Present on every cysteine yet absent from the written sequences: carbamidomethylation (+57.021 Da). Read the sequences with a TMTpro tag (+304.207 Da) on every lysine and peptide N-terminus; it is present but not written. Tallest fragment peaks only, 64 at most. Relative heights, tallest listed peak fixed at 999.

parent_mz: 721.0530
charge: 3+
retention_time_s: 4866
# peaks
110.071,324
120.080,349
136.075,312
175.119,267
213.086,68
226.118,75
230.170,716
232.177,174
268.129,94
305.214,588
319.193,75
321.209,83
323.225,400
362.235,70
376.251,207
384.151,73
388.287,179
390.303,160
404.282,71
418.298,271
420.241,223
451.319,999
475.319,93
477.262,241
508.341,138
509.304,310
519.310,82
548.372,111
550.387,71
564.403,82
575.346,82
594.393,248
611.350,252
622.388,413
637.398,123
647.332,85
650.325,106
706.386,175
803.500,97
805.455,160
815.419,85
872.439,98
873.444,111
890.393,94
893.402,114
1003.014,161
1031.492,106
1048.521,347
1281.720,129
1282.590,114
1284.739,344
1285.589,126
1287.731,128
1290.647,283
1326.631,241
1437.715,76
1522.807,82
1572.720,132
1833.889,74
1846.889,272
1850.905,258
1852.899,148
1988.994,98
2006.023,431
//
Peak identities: imm. F = 120.080, tag ion = 305.214, b1 = 420.241, y1 = 451.319, b2 = 519.310, y2 = 611.350, b6-NH3 = 1031.492, b6 = 1048.521, b8 = 1290.647, b9 = 1437.715
Ranked matches:
- DVEREDIEFICK - 0.99
Molecular formula: C82[13C]14H155N19[15N]4O30S
Error: -0.5 ppm
Cleavages seen: 7 of 11
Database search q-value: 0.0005
Taxon: Mus musculus

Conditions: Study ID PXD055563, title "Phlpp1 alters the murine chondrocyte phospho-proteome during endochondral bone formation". The origin of the sample is Mus musculus. The sample: material: chondrocytes; extract: total protein (unenriched); fraction: 06. For digestion, trypsin was used. MS/MS acquired on Orbitrap Fusion Lumos.